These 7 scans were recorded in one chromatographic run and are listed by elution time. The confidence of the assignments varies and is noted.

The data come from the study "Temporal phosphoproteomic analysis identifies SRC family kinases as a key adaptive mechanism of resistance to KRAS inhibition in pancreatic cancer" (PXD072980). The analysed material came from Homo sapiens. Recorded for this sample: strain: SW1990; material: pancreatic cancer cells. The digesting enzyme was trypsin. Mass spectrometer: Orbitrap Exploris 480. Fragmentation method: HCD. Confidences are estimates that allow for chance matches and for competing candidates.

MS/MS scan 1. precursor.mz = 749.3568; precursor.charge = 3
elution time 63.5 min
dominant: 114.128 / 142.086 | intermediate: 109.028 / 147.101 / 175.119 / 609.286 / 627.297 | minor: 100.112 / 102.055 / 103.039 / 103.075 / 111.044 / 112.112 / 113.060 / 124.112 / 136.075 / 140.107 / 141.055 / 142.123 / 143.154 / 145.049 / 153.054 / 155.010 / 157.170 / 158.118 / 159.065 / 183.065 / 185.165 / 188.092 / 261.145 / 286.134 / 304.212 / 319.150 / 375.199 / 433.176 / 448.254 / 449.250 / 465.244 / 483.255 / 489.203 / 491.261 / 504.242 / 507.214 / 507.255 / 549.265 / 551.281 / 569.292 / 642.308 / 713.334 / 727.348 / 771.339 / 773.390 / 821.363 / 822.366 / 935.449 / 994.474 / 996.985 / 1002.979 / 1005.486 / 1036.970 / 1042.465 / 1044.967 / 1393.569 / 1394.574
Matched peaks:
m/z 175.119: y1+
m/z 375.199: y3+
m/z 504.242: y4+
m/z 821.363: y7+
m/z 1005.486: y9+
m/z 102.055: imm E
m/z 136.075: imm Y
m/z 822.366: y7+ isotope
Sequence: [TMTpro]-VRY[Phospho]EGSYALTSEEAER via the M+2 peak (0.40); or [TMTpro]-VRYEGSY[Phospho]ALTSEEAER via the M+2 peak (0.35)
Positional isomers that this scan does not fully resolve.

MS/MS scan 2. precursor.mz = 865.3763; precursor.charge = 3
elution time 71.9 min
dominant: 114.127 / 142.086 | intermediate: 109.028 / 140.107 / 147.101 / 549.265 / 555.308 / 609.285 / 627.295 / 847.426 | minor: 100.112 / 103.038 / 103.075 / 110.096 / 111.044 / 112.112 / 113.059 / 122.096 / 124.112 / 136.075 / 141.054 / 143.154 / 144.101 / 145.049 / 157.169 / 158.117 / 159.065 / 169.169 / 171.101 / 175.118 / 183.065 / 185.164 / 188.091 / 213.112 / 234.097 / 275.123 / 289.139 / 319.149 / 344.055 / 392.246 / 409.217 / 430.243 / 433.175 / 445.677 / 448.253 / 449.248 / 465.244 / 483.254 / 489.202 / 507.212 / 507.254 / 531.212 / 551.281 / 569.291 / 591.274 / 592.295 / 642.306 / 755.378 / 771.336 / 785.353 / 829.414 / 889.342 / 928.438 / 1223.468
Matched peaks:
m/z 175.118: y1+
m/z 549.265: y5+
m/z 889.342: y7+
m/z 1223.468: y11+
m/z 392.246: b1+
m/z 555.308: b2+
m/z 928.438: b5+
m/z 136.075: imm Y
Sequence: [TMTpro]-SYPM[Oxidation]EPMVNGGGYPY[Phospho]ESASR via the M+2 peak (0.70); or [TMTpro]-SYPM[Oxidation]EPMVN[Deamidated]GGGYPY[Phospho]ESASR via the M+1 peak (0.10)
The 1 Da shift has two readings: isotope or deamidation.

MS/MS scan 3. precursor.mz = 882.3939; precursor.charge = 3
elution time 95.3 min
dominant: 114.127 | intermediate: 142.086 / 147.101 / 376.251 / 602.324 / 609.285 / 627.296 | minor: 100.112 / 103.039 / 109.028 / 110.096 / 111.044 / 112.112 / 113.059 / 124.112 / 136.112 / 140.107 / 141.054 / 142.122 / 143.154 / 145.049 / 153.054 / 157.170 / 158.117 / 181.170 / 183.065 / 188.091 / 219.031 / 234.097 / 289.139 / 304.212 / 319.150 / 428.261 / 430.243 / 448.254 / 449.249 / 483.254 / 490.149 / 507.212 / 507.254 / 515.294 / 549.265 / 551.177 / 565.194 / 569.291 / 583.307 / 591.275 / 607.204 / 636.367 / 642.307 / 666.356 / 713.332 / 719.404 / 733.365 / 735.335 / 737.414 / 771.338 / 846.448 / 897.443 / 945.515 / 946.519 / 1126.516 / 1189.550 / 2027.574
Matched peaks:
m/z 428.261: y4+
m/z 515.294: y5+
m/z 602.324: y6+
m/z 733.365: y7+
m/z 846.448: y8+
m/z 945.515: y9+
m/z 376.251: b1+
m/z 636.367: b3+
m/z 737.414: b4+
m/z 897.443: b5+
m/z 1126.516: b8+
m/z 719.404: b4-H2O+
m/z 946.519: y9+ isotope
Sequence: [TMTpro]-APYTC[Carbamidomethyl]GGDSDQY[Phospho]VLMSSPVGR via the M+1 peak (0.90); or [TMTpro]-APYTC[Carbamidomethyl]GGDS[Phospho]DQYVLMSSPVGR via the M+1 peak (0.05)
Positional isomers that this scan does not fully resolve.
Modified residues: a TMTpro tag on the N-terminus, carbamidomethylation on C5 and phosphorylation on Y12; Matched intensity: 21%; Source protein: Insulin receptor substrate 2 (IRS2, Q9Y4H2); Order not shown by the fragments: P2-Y3, G6-D8, S9-Y12, P18-R21

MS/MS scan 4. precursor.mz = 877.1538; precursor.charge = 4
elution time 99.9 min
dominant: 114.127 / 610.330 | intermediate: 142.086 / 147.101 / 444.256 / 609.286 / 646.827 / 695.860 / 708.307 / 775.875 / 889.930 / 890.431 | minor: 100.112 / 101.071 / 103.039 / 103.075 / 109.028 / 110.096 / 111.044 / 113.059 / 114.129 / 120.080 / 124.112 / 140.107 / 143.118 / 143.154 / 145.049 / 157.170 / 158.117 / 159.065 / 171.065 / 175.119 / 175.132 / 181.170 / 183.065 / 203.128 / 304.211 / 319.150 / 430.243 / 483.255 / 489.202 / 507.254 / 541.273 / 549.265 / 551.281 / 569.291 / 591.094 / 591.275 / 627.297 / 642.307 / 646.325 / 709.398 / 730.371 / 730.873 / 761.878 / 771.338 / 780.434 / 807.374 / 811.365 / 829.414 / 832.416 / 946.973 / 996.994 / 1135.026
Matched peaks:
m/z 175.119: y1+
m/z 444.256: y4+
m/z 708.307: y6+
m/z 807.374: y7+
m/z 646.325: b9++
m/z 695.860: b10++
m/z 775.875: b11++
m/z 832.416: b12++
m/z 889.930: b13++
m/z 996.994: b15++
m/z 610.330: y6-H3PO4+
m/z 709.398: y7-H3PO4+
m/z 780.434: y8-H3PO4+
m/z 101.071: imm Q
m/z 646.827: b9++ isotope
m/z 890.431: b13++ isotope
Sequence: [TMTpro]-GREETVAEDVC[Carbamidomethyl]IDLTC[Carbamidomethyl]DSGSQAVPS[Phospho]PATR via the M+1 peak (0.90)
Modified residues: a TMTpro tag on the N-terminus, carbamidomethylation on C11, carbamidomethylation on C16 and phosphorylation on S25; Matched intensity: 39%; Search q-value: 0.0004; Source protein: TP53-binding protein 1 (TP53BP1, Q12888); Order not shown by the fragments: G1-D9, L14-T15, C16-A22, P24-S25, P26-T28

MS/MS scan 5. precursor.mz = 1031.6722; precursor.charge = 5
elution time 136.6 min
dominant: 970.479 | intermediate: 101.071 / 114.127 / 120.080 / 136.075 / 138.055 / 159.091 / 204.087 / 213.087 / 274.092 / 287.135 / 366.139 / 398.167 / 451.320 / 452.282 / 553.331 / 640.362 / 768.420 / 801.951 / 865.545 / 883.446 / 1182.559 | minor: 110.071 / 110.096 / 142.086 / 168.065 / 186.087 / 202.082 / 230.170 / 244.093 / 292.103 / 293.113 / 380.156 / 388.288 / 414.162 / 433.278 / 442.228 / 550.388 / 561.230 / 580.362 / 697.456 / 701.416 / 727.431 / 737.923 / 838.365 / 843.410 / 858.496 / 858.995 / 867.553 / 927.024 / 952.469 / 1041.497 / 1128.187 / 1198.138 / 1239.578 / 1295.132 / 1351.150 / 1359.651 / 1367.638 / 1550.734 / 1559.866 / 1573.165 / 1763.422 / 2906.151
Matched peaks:
m/z 451.320: y1+
m/z 580.362: y2+
m/z 727.431: y3+
m/z 737.923: y7++
m/z 801.951: y8++
m/z 858.496: y9++
m/z 927.024: y10++
m/z 452.282: b1+
m/z 553.331: b2+
m/z 640.362: b3+
m/z 768.420: b4+
m/z 883.446: b5+
m/z 970.479: b6+
m/z 1182.559: b8+
m/z 1239.578: b9+
m/z 1367.638: b10+
m/z 952.469: b6-H2O+
m/z 186.087: internal GQ
m/z 202.082: internal NS
m/z 213.087: internal PD
m/z 244.093: internal QD
m/z 293.113: internal YE
m/z 398.167: internal PDGQ
m/z 561.230: internal PDGQY
m/z 101.071: imm Q
m/z 110.071: imm H
m/z 120.080: imm F
m/z 136.075: imm Y
m/z 159.091: imm W
m/z 858.995: y9++ isotope
Sequence: [TMTpro]-FTSQDSPDGQYENSEGGWM[Oxidation]EDY[Phospho]DYVHLQGK[TMTpro]EEFEK[TMTpro] via the M+1 peak (0.30); or [TMTpro]-FTSQDSPDGQY[Phospho]ENSEGGWM[Oxidation]EDYDYVHLQGK[TMTpro]EEFEK[TMTpro] via the M+1 peak (0.25); or [TMTpro]-FTSQDSPDGQYENSEGGWM[Oxidation]EDYDY[Phospho]VHLQGK[TMTpro]EEFEK[TMTpro] via the M+1 peak (0.20); or [TMTpro]-FTSQDSPDGQYENS[Phospho]EGGWM[Oxidation]EDYDYVHLQGK[TMTpro]EEFEK[TMTpro] via the M+1 peak (0.10)
Positional isomers that this scan does not fully resolve.
Source protein: Breast cancer anti-estrogen resistance protein 1 (BCAR1, P56945)

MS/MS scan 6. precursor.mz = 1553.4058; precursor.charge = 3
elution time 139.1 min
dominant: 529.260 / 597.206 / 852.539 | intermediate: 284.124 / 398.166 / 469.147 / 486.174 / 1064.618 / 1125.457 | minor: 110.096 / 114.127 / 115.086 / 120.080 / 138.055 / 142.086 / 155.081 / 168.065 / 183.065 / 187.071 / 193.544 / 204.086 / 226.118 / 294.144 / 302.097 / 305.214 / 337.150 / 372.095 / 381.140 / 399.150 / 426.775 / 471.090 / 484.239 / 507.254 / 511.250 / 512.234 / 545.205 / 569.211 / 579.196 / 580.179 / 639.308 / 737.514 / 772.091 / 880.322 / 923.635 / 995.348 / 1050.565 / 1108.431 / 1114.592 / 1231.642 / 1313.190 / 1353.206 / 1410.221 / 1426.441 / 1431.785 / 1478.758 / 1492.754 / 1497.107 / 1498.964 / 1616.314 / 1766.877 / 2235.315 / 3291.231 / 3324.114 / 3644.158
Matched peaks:
m/z 529.260: y5+
m/z 1125.457: y9+
m/z 737.514: b1+
m/z 852.539: b2+
m/z 426.775: b2++
m/z 1064.618: b4+
m/z 1050.565: b12++
m/z 1114.592: b13++
m/z 1231.642: b15++
m/z 1410.221: b18++
m/z 511.250: y5-H2O+
m/z 512.234: y5-NH3+
m/z 639.308: y6-H2O+
m/z 1108.431: y9-NH3+
m/z 155.081: internal PG
m/z 187.071: internal GE
m/z 226.118: internal PQ
m/z 284.124: internal PGE
m/z 372.095: internal QY[Phospho]
m/z 398.166: internal PGEN
m/z 469.147: internal PQY[Phospho]
m/z 597.206: internal PQY[Phospho]Q
m/z 120.080: imm F
m/z 305.214: whole tag
Sequence: [TMTpro]-K[TMTpro]DPDERPTFEYIQSFLEDYFTATEPQY[Phospho]QPGENL via the M+2 peak (0.90)
Modified residues: a TMTpro tag on the N-terminus, a TMTpro tag on K1 and phosphorylation on Y27; Matched intensity: 65%; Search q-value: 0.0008; Source protein: Tyrosine-protein kinase Yes (YES1, P07947); Order not shown by the fragments: P3-D4, E5-I12, S14-F15, L16-D18, Y19-E24, P25-Q28, P29-L33

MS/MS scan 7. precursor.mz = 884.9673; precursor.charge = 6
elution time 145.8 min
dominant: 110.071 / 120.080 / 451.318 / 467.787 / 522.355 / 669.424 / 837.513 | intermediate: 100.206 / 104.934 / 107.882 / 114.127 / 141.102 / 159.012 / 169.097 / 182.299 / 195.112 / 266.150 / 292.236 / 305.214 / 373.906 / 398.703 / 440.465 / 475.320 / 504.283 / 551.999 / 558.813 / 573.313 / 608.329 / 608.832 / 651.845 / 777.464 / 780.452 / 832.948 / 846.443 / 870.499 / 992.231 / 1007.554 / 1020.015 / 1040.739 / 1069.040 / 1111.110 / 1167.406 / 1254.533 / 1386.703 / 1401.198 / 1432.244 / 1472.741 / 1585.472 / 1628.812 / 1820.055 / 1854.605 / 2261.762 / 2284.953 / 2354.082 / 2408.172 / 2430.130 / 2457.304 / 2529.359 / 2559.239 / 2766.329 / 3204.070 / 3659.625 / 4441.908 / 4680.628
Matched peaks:
m/z 451.318: y1+
m/z 522.355: y2+
m/z 837.513: y5+
m/z 467.787: y6++
m/z 475.320: b2+
m/z 669.424: b4+
m/z 870.499: b6+
m/z 1007.554: b7+
m/z 504.283: b7++
m/z 608.329: b9++
m/z 846.443: b13++
m/z 266.150: internal PPA
m/z 110.071: imm H
m/z 120.080: imm F
m/z 305.214: whole tag
m/z 608.832: b9++ isotope
Sequence: [TMTpro]-GLPPSNHHAVYDVPPSVSK[TMTpro]DVPDGPLLREETY[Phospho]DVPPAFAK[TMTpro] via the M+1 peak (0.75); or [TMTpro]-GLPPSNHHAVY[Phospho]DVPPSVSK[TMTpro]DVPDGPLLREETYDVPPAFAK[TMTpro] via the M+1 peak (0.05)
Positional isomers that this scan does not fully resolve.
Source protein: Breast cancer anti-estrogen resistance protein 1 (BCAR1, P56945)